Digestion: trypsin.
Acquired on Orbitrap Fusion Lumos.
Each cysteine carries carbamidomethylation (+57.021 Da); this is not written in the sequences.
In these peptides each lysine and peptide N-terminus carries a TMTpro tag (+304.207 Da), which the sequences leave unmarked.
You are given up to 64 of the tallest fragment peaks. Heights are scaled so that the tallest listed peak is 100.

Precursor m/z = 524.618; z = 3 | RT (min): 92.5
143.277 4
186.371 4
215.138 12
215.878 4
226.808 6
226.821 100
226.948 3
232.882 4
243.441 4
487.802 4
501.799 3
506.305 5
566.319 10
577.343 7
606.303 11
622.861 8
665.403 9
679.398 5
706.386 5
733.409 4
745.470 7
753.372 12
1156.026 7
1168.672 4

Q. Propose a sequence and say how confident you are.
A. ADDFIEALFAR
Confidence: 0.99

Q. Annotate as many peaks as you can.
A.
b_4: 753.37
b_3: 606.30
y_5: 577.34
y_6: 706.39
y_4: 506.31

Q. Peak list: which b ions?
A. b3 and b4.